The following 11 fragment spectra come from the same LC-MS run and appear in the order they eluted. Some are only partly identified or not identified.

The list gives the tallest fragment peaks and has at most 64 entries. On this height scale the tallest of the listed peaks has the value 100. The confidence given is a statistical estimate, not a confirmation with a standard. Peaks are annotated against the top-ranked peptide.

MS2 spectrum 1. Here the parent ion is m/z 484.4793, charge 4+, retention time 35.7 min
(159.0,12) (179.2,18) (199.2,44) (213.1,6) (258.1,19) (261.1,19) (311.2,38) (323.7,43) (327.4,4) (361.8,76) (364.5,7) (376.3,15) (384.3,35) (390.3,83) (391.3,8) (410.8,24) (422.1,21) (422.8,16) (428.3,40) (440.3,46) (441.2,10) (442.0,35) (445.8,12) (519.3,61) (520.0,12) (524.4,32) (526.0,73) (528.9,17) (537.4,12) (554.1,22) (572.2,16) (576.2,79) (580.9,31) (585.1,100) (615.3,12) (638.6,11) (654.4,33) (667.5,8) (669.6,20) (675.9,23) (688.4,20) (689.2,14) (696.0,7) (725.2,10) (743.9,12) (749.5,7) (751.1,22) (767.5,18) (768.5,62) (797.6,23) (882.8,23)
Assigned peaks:
m/z 524.4: y4
m/z 519.3: y10++
m/z 585.1: y11++ +M
m/z 390.3: y11+++
m/z 428.3: y12+++ +L
m/z 199.2: b4++
m/z 654.4: b6 +AW
m/z 767.5: b7 +L
m/z 384.3: b7++
m/z 528.9: b10++ +MSA
m/z 749.5: b7-H2O
m/z 440.3: y8++ or a5
m/z 159.0: imm. W
Ranking:
#1 HTASAWLMSAPNSGPHN(+0.98)R, favoured
#2 HTASAWLMSAPN(+0.98)SGPHNR, outside chance
The doubt is over which residue is modified.

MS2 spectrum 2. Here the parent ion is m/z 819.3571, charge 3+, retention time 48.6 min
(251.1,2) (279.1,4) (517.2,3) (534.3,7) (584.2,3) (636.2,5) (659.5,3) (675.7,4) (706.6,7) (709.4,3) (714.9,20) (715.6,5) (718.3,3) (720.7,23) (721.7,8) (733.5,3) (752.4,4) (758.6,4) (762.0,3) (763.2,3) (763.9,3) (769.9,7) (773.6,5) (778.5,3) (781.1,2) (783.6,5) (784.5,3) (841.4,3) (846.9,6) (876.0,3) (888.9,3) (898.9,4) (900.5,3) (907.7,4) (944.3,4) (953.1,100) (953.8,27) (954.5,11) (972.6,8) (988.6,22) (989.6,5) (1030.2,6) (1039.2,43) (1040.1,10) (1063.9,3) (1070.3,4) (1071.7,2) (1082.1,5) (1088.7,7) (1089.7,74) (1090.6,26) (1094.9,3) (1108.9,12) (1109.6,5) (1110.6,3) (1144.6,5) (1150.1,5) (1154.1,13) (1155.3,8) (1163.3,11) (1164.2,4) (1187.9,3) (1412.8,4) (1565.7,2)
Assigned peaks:
m/z 752.4: y6
m/z 675.7: y11++
m/z 733.5: y12++ +D
m/z 846.9: y14++ +QV
m/z 953.1: y16++ +PD
m/z 988.6: y17++ +A
m/z 1039.2: y18++ +T
m/z 1089.7: y19++ +T
m/z 1163.3: y20++ +F
m/z 279.1: b2 +MF
m/z 720.7: y19-H2O+++
m/z 1154.1: y20-H2O++
m/z 534.3: b5-H2O
m/z 251.1: a2
Ranking:
#1 MFTTAPDQVDKED(-18.01)EDFQESNK, outside chance
#2 MFTTAPDQVDKEDED(-18.01)FQESNK, outside chance
#3 MFTTAPDQVD(-18.01)KEDEDFQESNK, outside chance
#4 MFTTAPDQVDKE(-18.01)DEDFQESNK, outside chance
The doubt is over which residue is modified.

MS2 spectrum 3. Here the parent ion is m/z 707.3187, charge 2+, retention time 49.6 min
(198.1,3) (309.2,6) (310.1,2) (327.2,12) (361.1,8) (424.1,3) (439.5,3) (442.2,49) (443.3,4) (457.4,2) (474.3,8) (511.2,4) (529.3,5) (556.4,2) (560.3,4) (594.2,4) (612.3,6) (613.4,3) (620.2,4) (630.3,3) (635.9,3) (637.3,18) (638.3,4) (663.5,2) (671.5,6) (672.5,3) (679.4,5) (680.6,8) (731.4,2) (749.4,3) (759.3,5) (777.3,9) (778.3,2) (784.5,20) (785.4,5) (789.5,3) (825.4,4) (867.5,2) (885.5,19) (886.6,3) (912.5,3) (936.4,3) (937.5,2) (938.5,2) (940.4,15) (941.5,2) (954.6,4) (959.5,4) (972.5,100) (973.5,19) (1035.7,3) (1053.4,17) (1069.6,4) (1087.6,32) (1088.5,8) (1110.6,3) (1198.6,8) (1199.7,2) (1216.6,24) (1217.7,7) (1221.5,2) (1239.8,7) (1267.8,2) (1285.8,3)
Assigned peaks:
m/z 361.1: y3 +GER
m/z 474.3: y4 +L
m/z 637.3: y5 +Y
m/z 784.5: y6 +F
m/z 885.5: y7 +T
m/z 972.5: y8 +S
m/z 1087.6: y9 +D
m/z 1216.6: y10 +E
m/z 198.1: b2 +QS(-18.01)
m/z 327.2: b3 +E
m/z 442.2: b4 +D
m/z 529.3: b5 +S
m/z 630.3: b6 +T
m/z 777.3: b7 +F
m/z 940.4: b8 +Y
m/z 1053.4: b9 +L
m/z 1110.6: b10 +G
m/z 457.4: y4-NH3
m/z 867.5: y7-H2O
m/z 954.6: y8-H2O
m/z 1069.6: y9-H2O
m/z 1198.6: y10-H2O
m/z 309.2: b3-H2O
m/z 424.1: b4-H2O
m/z 511.2: b5-H2O
m/z 612.3: b6-H2O
m/z 759.3: b7-H2O
m/z 1221.5: b11-H2O
m/z 749.4: a7
m/z 912.5: a8
m/z 638.3: y5 13C
m/z 778.3: b7 13C
m/z 785.4: y6 13C
m/z 886.6: y7 13C
m/z 941.5: b8 13C
m/z 973.5: y8 13C
m/z 1088.5: y9 13C
m/z 1199.7: y10-H2O 13C
m/z 1217.7: y10 13C
Ranking:
#1 QS(-18.01)EDSTFYLGER, uncertain
#2 QSE(-18.01)DSTFYLGER, outside chance
#3 S(-18.01)QEDSTFYLGER, outside chance

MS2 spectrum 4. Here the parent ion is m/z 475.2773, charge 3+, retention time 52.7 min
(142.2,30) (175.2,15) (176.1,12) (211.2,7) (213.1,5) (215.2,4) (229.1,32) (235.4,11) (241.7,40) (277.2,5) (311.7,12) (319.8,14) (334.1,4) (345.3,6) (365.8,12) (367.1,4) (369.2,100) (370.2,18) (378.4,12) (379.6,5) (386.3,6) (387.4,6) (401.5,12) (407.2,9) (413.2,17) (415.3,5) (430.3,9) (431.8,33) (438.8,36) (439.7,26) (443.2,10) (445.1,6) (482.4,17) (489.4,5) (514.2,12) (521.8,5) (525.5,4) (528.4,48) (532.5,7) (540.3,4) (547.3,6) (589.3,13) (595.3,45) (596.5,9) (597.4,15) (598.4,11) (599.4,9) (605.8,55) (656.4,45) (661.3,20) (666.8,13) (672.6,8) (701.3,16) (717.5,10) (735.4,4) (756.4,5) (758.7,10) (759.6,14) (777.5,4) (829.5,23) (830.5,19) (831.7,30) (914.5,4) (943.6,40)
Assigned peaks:
m/z 175.2: y1 +R
m/z 369.2: y3 +GH
m/z 482.4: y4 +L
m/z 241.7: y4++
m/z 656.4: y11++
m/z 528.4: b9++
m/z 595.3: y5 or b5
m/z 829.5: y7 or b7
m/z 370.2: y3 13C
Ranking:
#1 LLRPDYALLGHR, secure
Chemical formula: C65H106N20O16; Mass error: +0.4 ppm; Protein: N-acetylmuramoyl-L-alanine amidase (PGLYRP2, Q96PD5); Specificity: one end was not made by the enzyme

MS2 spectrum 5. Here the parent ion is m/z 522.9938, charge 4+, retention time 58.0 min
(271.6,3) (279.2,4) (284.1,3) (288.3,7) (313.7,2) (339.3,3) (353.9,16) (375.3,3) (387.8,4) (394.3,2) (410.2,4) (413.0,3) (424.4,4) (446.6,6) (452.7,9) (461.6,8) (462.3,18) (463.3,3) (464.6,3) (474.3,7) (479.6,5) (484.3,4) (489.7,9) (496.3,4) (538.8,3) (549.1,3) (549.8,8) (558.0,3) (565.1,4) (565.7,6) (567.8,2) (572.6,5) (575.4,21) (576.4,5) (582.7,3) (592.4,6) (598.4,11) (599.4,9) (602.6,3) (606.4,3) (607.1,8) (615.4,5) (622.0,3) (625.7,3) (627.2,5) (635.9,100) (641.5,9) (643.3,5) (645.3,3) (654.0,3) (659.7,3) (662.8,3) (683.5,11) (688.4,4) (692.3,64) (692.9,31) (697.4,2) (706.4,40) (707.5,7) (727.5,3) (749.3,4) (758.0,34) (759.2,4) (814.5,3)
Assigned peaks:
m/z 375.3: y3 +VEK
m/z 462.3: y4 +S
m/z 575.4: y5 +L
m/z 706.4: y6 +M
m/z 353.9: y6++
m/z 549.8: b9++
m/z 635.9: b11++ +N(+0.98)G
m/z 692.3: b12++ +I
m/z 758.0: b13++ +M
m/z 598.4: b10-H2O++
m/z 683.5: b12-H2O++
m/z 463.3: y4 13C
m/z 576.4: y5 13C
m/z 707.5: y6 13C
Ranking:
#1 DDKHEQDMVN(+0.98)GIMLSVEK, probable
Chemical formula: C86H141N23O33S2; Mass error: -2.0 ppm; Protein: Apolipoprotein B-100 (APOB, P04114)

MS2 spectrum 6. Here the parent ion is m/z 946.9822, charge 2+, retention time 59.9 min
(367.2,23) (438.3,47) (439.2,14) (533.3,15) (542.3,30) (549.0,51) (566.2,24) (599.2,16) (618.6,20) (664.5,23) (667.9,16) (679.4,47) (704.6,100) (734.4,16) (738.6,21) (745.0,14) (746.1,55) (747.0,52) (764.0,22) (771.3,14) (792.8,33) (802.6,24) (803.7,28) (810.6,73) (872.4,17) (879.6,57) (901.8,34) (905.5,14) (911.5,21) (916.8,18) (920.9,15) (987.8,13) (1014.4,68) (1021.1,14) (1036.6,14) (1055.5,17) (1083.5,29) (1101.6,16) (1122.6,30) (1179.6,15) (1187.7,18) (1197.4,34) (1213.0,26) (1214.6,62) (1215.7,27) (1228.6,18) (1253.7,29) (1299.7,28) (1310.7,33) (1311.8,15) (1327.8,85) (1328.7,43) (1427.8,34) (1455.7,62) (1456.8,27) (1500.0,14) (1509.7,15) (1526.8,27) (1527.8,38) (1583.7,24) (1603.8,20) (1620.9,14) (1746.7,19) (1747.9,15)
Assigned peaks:
m/z 367.2: y3 +GYK
m/z 438.3: y4 +A
m/z 566.2: y5 +Q
m/z 679.4: y6 +L
m/z 879.6: y8 +SL
m/z 1122.6: y11 +TAA
m/z 704.6: y13++ +RE
m/z 810.6: y15++ +PD
m/z 771.3: b6
m/z 872.4: b7 +T
m/z 1014.4: b9 +AA
m/z 1101.6: b10 +S
m/z 1214.6: b11 +L
m/z 1327.8: b12 +L
m/z 664.5: b12++
m/z 1455.7: b13 +Q
m/z 1526.8: b14 +A
m/z 764.0: b14++
m/z 1583.7: b15 +G
m/z 1746.7: b16 +Y
m/z 1083.5: b10-H2O
m/z 1310.7: b12-NH3
m/z 1509.7: b14-NH3
m/z 1299.7: a12
m/z 792.8: y7 or b15++
m/z 439.2: y4 13C
m/z 1215.7: b11 13C
m/z 1311.8: b12-NH3 13C
m/z 1328.7: b12 13C
m/z 1456.8: b13 13C
m/z 1747.9: b16 13C
Ranking:
#1 C(+57.02)LPDRETAASLLQAGYK, secure
Chemical formula: C81H133N23O27S; Mass error: +1.9 ppm; Protein: Prothrombin (F2, P00734); Specificity: one end was not made by the enzyme

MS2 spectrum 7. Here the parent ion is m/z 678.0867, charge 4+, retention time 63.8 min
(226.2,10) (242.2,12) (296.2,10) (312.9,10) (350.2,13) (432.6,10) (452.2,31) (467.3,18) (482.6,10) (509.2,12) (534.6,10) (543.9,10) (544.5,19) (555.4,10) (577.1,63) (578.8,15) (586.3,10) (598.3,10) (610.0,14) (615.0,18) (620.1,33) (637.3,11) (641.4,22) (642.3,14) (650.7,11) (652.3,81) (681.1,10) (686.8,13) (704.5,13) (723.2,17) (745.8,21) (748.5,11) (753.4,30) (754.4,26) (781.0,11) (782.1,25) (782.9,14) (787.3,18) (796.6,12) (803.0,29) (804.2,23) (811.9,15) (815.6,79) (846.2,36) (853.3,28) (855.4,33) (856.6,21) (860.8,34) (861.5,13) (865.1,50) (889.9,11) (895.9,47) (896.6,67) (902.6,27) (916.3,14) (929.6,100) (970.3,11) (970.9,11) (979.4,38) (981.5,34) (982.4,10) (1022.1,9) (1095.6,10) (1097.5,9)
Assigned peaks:
m/z 467.3: y3 +YER
m/z 652.3: y5 +GQ
m/z 753.4: y6 +T
m/z 981.5: y8 +EV
m/z 452.2: b8++
m/z 610.0: b11++ +LSD
m/z 723.2: b13++ +PE
m/z 787.3: b14++ +Q
m/z 815.6: b15++ +G
m/z 865.1: b16++ +V
m/z 577.1: b16+++
m/z 929.6: b17++ +E
m/z 620.1: b17+++
m/z 979.4: b18++ +V
m/z 803.0: b22+++
m/z 982.4: y8 13C
Ranking:
#1 HRQGPVN(+0.98)LLSDPEQGVEVTGQYER, favoured
#2 HRQ(+0.98)GPVNLLSDPEQGVEVTGQYER, outside chance
The doubt is over which residue is modified.
Protein: Inter-alpha-trypsin inhibitor heavy chain H4 (ITIH4, Q14624)

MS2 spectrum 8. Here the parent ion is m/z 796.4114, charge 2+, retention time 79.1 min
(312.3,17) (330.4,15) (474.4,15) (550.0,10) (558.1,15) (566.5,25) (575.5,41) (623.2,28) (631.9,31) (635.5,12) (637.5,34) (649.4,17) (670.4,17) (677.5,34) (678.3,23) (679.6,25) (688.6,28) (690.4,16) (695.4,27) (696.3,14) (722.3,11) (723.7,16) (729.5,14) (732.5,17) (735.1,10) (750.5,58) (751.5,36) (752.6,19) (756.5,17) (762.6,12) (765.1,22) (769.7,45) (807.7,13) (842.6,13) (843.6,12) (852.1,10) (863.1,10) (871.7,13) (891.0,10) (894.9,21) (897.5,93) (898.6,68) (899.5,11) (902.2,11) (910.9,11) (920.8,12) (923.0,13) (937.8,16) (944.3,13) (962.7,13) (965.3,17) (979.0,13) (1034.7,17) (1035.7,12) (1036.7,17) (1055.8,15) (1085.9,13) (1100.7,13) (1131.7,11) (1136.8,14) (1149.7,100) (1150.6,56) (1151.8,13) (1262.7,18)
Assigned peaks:
m/z 474.4: y4
m/z 637.5: y5 +Y
m/z 750.5: y6 +L
m/z 897.5: y7 +F
m/z 1034.7: y8 +H
m/z 1149.7: y9 +N(+0.98)
m/z 575.5: y9++
m/z 1262.7: y10 +L
m/z 631.9: y10++
m/z 688.6: y11++ +L
m/z 695.4: b6
m/z 842.6: b7 +F
m/z 1131.7: y9-H2O
m/z 312.3: b3-H2O
m/z 677.5: b6-H2O
m/z 1100.7: b9-H2O
m/z 696.3: b6 13C
m/z 751.5: y6 13C
m/z 898.6: y7 13C
m/z 1035.7: y8 13C
m/z 1150.6: y9 13C
Ranking:
#1 ESLLN(+0.98)HFLYEVAR, probable
Chemical formula: C73H110N18O22; Mass error: +2.5 ppm; Protein: Afamin (AFM, P43652)

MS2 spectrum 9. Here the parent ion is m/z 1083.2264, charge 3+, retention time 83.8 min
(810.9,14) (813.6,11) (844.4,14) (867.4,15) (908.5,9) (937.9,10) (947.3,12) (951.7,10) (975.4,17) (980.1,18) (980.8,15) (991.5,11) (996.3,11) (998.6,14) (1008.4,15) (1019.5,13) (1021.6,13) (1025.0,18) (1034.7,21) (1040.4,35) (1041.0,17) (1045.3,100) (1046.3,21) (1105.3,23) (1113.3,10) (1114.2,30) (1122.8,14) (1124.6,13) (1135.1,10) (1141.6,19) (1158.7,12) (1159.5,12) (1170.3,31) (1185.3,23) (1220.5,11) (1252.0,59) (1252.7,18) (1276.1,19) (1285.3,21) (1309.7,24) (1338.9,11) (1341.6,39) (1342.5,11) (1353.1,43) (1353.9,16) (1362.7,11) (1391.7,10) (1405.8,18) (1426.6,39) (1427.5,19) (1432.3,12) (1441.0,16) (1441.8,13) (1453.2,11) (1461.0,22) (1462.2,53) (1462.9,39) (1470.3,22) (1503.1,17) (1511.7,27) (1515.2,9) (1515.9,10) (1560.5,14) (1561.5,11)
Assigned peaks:
m/z 810.9: y15++
m/z 1045.3: y19++
m/z 1114.2: y20++ +H
m/z 1170.3: y21++ +I
m/z 1252.0: y22++ +Y
m/z 1309.7: y23++ +D
m/z 1353.1: y24++ +S
m/z 1426.6: y25++ +F
m/z 1462.2: y26++ +A
m/z 1511.7: y27++ +V
m/z 1560.5: y28++ +P
m/z 908.5: b8
m/z 1021.6: b9 +I
m/z 1158.7: b10 +H
m/z 998.6: b17++
m/z 1341.6: b24++
m/z 1405.8: b25++ +Q(+0.98)
m/z 1391.7: y13-NH3
m/z 951.7: y9 or y25+++
Ranking:
#1 KPVAFSDYIHPVC(+57.02)LPDRETAASLLQ(+0.98)AGYK, uncertain

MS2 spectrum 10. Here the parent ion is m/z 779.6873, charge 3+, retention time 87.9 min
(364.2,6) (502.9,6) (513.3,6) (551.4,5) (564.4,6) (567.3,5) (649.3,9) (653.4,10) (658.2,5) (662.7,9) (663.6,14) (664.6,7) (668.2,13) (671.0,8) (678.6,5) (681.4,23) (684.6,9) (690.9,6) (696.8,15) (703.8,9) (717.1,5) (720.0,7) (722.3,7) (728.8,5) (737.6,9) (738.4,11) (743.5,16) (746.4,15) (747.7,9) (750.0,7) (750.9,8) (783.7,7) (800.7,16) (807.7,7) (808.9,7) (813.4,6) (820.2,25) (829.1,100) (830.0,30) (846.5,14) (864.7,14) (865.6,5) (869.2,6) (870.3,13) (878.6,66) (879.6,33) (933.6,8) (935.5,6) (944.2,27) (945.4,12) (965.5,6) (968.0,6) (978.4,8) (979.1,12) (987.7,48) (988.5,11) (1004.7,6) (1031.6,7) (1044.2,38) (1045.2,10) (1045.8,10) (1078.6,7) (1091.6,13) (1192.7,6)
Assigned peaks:
m/z 567.3: y4
m/z 846.5: y7 +PT(-18.01)V
m/z 933.6: y8 +S
m/z 1004.7: y9 +A
m/z 502.9: y9++
m/z 1091.6: y10 +S
m/z 1192.7: y11 +T
m/z 800.7: y14++ +SC(+57.02)C(+57.02)
m/z 829.1: y15++ +G
m/z 878.6: y16++ +V
m/z 944.2: y17++ +M
m/z 987.7: y18++ +S
m/z 1044.2: y19++ +L
m/z 364.2: b3 +SYL
m/z 681.4: b6 +SMV
m/z 738.4: b7 +G
m/z 746.4: b14++
m/z 649.3: y5-NH3
m/z 820.2: y15-H2O++
m/z 737.6: b14-H2O++
m/z 653.4: a6
Ranking:
#1 SYLSMVGSC(+57.02)C(+57.02)TSASPT(-18.01)VC(+57.02)FLK, uncertain
#2 SYLSMVGSC(+57.02)C(+57.02)TSAS(-18.01)PTVC(+57.02)FLK, outside chance
#3 SYLSMVGSC(+57.02)C(+57.02)TS(-18.01)ASPTVC(+57.02)FLK, outside chance
The doubt is over which residue is modified.
Protein: Vitamin D-binding protein (GC, P02774)

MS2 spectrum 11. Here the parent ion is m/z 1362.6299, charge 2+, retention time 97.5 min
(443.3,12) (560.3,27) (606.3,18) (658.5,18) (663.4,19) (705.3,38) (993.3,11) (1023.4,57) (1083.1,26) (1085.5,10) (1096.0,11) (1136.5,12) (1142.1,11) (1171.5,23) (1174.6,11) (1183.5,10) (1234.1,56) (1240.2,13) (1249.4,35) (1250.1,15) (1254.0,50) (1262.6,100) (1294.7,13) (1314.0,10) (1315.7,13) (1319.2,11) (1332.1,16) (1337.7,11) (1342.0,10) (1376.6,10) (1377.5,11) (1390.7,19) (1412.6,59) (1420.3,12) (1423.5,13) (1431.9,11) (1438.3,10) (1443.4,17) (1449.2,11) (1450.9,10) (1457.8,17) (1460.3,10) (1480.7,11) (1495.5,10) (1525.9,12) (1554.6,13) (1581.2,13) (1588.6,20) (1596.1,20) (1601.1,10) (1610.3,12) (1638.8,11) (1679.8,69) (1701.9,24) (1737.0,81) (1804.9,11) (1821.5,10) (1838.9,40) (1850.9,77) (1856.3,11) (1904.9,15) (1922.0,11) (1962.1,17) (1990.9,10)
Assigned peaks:
m/z 1023.4: y8
m/z 1136.5: y9 +I
m/z 1249.4: y10 +L
m/z 1412.6: y11 +Y
m/z 1525.9: y12 +L
m/z 1679.8: y14 +PG
m/z 1737.0: y15 +G
m/z 1850.9: y16 +N
m/z 1922.0: y17 +A
m/z 1085.5: y19++ +C(+57.02)S
m/z 1234.1: y22++ +PNS
m/z 1262.6: y23++ +G
m/z 1319.2: y24++ +L
m/z 1588.6: b16
m/z 1701.9: b17 +I
m/z 1838.9: b18 +H
m/z 1904.9: y17-NH3
m/z 1294.7: b14-H2O
m/z 1171.5: a13
Ranking:
#1 SLGPNSC(+57.02)SANGPGLYLIHGPNLYC(+57.02)Y, secure
Chemical formula: C120H178N32O37S2; Mass error: -0.7 ppm; Protein: Hemopexin (HPX, P02790); Specificity: one end was not made by the enzyme

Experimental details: The sample was taken from Homo sapiens. The sample: material: blood plasma, immunodepleted of 14 abundant proteins. The peptides result from digestion with trypsin. Setup: LTQ Orbitrap Elite, CID. Low-resolution MS/MS; allow 0.5 m/z on fragment masses.